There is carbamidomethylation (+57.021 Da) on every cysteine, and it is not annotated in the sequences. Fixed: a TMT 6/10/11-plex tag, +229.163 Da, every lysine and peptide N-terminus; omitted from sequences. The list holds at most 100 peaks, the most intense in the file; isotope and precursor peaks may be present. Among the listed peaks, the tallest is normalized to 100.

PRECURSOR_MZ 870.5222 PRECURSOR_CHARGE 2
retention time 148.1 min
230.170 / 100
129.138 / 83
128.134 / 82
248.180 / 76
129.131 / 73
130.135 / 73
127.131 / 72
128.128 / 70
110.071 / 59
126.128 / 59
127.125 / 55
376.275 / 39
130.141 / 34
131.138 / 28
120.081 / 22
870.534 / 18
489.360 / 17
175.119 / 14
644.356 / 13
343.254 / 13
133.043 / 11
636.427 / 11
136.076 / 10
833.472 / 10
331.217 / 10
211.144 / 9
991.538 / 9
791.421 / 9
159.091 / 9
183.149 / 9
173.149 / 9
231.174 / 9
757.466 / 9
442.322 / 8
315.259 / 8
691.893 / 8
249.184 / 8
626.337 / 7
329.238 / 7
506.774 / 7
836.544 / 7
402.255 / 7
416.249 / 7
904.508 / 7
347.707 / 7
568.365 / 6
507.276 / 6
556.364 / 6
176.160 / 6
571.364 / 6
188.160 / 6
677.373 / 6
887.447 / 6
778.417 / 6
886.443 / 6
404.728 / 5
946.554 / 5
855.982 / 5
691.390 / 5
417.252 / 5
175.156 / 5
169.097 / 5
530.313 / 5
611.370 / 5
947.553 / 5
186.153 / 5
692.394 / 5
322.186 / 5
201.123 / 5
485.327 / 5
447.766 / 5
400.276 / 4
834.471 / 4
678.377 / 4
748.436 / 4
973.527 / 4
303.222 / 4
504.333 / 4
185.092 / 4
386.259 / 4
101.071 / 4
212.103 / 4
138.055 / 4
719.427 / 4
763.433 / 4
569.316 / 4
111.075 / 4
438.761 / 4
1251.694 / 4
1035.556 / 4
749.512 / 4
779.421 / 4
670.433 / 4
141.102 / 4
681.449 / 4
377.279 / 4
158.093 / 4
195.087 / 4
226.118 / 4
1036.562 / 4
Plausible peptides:
1) TAQNFLSIFLK (confidence 99%)
PTMs: only the fixed ones; Formula: C77[13C]8H136N16[15N]2O20; Calculated mass: 1739.0387 Da; Precursor mass error: -5.1 ppm; Backbone bonds with an ion: 10 of 10; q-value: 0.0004; Protein's organism: Mus musculus; Observed mass: 1739.030 Da; Residues whose order the peaks leave open: none
Ions assigned:
101.071 → immonium Q
120.081 → immonium F
126.128 → tag reporter
127.125 → tag reporter
127.131 → tag reporter
128.128 → tag reporter
128.134 → tag reporter
129.131 → tag reporter
129.138 → tag reporter
130.135 → tag reporter
130.141 → tag reporter
131.138 → tag reporter
230.170 → tag ion
231.174 → tag ion M+1
303.222 → a1+
331.217 → b1+
376.275 → y1+
377.279 → y1+ M+1
402.255 → b2+
489.360 → y2+
530.313 → b3+
636.427 → y3+
644.356 → b4+
749.512 → y4+
763.433 → a5+
791.421 → b5+
836.544 → y5+
904.508 → b6+
973.527 → b7-H2O+
991.538 → b7+
1251.694 → b9+

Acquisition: Sample source (organism): Mus musculus. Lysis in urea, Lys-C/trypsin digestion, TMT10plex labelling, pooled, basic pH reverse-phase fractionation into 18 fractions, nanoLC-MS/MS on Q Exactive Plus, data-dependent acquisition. Proteins were proteolysed with trypsin. MS/MS fragmentation: HCD.